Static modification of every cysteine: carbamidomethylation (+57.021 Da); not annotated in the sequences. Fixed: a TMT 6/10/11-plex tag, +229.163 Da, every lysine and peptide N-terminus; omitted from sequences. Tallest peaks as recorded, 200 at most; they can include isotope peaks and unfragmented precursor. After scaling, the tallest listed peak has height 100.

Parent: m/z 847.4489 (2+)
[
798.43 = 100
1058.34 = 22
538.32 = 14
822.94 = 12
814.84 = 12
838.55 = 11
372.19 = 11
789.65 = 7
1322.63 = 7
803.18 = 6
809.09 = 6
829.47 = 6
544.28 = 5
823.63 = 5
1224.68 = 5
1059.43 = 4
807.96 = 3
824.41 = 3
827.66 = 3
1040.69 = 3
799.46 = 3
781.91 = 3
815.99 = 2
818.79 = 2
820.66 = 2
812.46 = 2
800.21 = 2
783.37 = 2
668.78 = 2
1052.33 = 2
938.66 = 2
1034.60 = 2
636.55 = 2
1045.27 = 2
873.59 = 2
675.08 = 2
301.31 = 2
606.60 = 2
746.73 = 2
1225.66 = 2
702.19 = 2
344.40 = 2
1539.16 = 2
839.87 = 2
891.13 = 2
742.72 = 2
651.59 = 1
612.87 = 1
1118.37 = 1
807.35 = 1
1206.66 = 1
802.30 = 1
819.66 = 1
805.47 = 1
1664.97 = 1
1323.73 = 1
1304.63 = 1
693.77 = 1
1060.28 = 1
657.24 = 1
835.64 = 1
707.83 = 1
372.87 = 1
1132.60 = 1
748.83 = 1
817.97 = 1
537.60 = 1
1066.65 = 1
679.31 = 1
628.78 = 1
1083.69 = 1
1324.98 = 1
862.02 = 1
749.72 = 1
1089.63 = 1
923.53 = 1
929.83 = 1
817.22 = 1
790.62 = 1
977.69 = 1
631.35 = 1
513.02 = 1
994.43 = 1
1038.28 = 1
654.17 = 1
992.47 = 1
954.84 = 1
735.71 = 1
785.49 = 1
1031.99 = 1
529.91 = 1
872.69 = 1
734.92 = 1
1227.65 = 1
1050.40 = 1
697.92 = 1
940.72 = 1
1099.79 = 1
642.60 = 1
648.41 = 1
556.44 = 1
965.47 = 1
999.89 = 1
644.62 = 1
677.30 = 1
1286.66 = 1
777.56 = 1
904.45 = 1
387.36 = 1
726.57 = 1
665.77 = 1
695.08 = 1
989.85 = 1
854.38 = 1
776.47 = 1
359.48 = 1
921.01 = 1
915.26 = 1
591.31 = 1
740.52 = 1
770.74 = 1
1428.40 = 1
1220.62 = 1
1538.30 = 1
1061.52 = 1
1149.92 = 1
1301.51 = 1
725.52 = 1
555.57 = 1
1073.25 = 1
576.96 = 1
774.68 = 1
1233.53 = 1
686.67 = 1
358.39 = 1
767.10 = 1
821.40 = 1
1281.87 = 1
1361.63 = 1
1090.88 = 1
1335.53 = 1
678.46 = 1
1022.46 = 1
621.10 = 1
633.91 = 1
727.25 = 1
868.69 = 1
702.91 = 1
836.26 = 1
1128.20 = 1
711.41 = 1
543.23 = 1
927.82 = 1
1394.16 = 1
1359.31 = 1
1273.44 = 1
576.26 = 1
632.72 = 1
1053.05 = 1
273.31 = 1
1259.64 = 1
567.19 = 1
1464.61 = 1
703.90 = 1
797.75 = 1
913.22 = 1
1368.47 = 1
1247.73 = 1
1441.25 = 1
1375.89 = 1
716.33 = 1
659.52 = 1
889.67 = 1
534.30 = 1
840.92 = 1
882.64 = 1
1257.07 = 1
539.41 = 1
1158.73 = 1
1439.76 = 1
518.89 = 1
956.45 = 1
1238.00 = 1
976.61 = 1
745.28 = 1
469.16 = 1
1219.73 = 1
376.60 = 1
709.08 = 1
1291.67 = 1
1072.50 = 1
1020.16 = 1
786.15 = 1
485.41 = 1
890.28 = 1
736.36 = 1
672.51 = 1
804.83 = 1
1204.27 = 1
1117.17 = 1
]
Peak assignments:
p-H3PO4++ 798.43
y9 1058.34
b4-H3PO4 538.32
p-H2O++ 838.55
b2 372.19
y11 1322.63
y3 544.28
y11-H3PO4 1224.68
y9 isotope 1059.43
y11-H3PO4 isotope 1225.66
y11 isotope 1323.73
b4-H3PO4 isotope 539.41
Sequence: AAPS[Phospho]PASTASPAK
Conf.: 98%
Modifications: phosphorylation on S4
Precursor error: -1.2 ppm
Explained intensity: 45%
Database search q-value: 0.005
Taxon: Mus musculus
Precursor neutral mass: 1692.883 Da

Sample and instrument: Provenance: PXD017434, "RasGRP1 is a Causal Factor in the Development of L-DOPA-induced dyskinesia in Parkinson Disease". The biological source of the sample is Mus musculus. Sample details: material: striatum; treatment: L-DOPA; extract: phosphopeptide enrichment (Fe-NTA). Digestion enzyme: trypsin. Spectra were recorded on Orbitrap Fusion using CID fragmentation. Fragments were measured at unit resolution, so match them within 0.5 m/z.